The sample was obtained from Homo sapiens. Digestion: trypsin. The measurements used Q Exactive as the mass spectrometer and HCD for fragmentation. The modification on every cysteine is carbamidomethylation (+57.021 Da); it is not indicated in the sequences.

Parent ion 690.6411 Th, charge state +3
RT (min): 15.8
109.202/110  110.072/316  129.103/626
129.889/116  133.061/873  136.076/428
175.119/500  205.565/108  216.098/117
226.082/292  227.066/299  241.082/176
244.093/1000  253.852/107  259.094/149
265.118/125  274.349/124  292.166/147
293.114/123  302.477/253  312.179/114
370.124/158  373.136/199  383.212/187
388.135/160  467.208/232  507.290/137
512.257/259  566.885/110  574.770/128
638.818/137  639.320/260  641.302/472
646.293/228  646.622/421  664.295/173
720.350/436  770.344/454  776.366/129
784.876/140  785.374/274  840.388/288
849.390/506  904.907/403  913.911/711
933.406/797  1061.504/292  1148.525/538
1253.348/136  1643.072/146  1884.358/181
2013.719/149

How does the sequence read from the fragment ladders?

The neutral mass of the precursor (m/z 690.6411, 3+) is 2068.901 Da.

y ions read from the C-terminal end; the starting point is water plus a proton (19.018):
y1 175.119: +156.101 = R
y2 312.179: +137.060 = H
y3 383.212: +71.033 = A
y4 512.257: +129.045 = E
y5 641.302: +129.045 = E
y6 770.344: +129.042 = E
y7 933.406: +163.062 = Y
y8 1061.504: +128.098 = K
y9 1148.525: +87.021 = S
From the end of the y ladder to the whole peptide (MH+): 921.38 = a gap (residues unknown)

b ions in order from the N-terminus, measured from a proton (1.007):
b2 244.093: +243.086 = a gap consistent with D + Q, or E + N, or G + W
b3 373.136: +129.043 = E

From b 373.136, y 1148.525 and the neutral mass: 549.26 = a gap (residues unknown)

Sequence with mass gaps: <gap 243.086>E<gap 549.26>SKYEEEAHR.

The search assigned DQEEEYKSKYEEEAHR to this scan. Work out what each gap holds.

243.086: DQ, 243.086 by calculation
549.26: EEYK, 549.243 by calculation
Whole peptide: calculated 2068.897 Da, measured 2068.901.

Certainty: high, 99%
Explained peaks: 110.072 imm H, 136.076 imm Y, 175.119 y1, 216.098 a2, 226.082 b2-H2O, 227.066 b2-NH3, 241.082 internal EE-H2O, 244.093 b2, 259.094 internal EE, 265.118 internal EY-CO, 292.166 internal YK, 293.114 internal EY, 312.179 y2, 370.124 internal EEE-H2O, 373.136 b3, 383.212 y3, 388.135 internal EEE, 467.208 y7(2+), 507.290 internal YKSK, 512.257 y4, 574.770 y9(2+), 638.818 y10(2+), 641.302 y5, 720.350 y11(2+), 770.344 y6, 784.876 y12(2+), 840.388 y13-H2O(2+), 849.390 y13(2+), 904.907 y14-H2O(2+), 913.911 y14(2+), 933.406 y7, 1061.504 y8, 1148.525 y9